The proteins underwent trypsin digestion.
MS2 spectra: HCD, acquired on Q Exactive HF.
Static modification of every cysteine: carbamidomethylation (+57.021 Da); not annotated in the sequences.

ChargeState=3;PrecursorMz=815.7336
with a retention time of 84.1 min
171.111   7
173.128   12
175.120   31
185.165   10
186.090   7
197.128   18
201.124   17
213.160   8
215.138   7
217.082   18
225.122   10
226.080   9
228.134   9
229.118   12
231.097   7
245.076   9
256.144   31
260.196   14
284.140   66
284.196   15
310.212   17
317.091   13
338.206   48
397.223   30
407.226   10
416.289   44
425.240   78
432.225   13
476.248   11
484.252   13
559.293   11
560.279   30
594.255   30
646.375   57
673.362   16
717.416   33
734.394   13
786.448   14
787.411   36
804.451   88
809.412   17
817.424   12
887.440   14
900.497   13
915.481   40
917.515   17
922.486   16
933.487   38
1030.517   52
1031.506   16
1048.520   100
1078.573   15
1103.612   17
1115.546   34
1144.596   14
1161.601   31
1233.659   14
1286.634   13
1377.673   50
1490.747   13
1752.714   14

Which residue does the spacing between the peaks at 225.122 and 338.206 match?
Between the peaks lies a gap of 113.084, matching leucine or isoleucine (L/I), for which the residue mass is 113.084.

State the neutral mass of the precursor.
Neutral mass: 2444.179 Da; formula: (m/z − 1.00728) × 3.

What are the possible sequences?
[-17.0265]-QLISSCPWLSELDESATEGVIK - very strong

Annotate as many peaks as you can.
{"1048.52": "y10", "804.45": "y8", "425.24": "b4", "284.14": "int PW", "646.38": "y6", "1030.52": "y10-H2O", "1377.67": "y13", "338.21": "b3", "416.29": "y4", "915.48": "y9-H2O", "933.49": "y9", "787.41": "y8-NH3", "717.42": "y7", "256.14": "int PW-CO", "1161.60": "y11", "397.22": "int PWL", "197.13": "a2", "217.08": "int SE", "310.21": "a3", "201.12": "int IS", "1031.51": "y10-NH3", "260.20": "y2", "887.44": "y16++", "786.45": "y8-H2O", "1490.75": "y14", "484.25": "int PWLS", "229.12": "int LD", "173.13": "int IS-CO", "225.12": "b2", "185.17": "int VI-CO", "407.23": "b4-H2O", "245.08": "int DE", "213.16": "int VI", "231.10": "int TE"}